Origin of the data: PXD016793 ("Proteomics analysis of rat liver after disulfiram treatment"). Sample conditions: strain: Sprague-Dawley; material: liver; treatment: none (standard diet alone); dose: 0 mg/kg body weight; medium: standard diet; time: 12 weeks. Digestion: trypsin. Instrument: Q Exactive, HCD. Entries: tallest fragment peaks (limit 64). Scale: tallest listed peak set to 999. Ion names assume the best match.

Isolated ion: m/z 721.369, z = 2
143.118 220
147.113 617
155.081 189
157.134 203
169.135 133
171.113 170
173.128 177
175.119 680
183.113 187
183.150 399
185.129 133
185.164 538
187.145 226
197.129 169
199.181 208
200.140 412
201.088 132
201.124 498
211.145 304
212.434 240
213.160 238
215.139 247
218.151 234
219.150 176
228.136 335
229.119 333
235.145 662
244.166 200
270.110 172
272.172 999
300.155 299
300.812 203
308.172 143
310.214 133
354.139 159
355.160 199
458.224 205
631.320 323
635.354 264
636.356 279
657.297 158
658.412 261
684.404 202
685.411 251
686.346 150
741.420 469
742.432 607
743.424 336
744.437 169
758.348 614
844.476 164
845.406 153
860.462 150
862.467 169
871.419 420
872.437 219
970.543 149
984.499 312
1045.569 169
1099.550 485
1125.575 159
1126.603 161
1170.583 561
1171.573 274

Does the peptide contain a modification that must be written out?
No modification to report.

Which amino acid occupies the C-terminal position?
That is arginine (R).

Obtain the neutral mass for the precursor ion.
Using (m/z − 1.00728) × 2, the mass is 1440.723 Da.

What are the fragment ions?
175.119: y1 +R, 657.297: y5, 758.348: y6 +T, 871.419: y7 +L, 984.499: y8 +L, 1099.550: y9 +D, 1170.583: y10 +A, 458.224: b5, 684.404: b7 +LL, 244.166: a3, 300.155: internal IAD, 354.139: internal SEH

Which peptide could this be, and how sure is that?
1. SAIADLLTSEHER | 0.95

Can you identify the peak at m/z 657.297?
m/z: 657.297 | Ion: y5 | Description: the last 5 residues (SEHER), charge 1+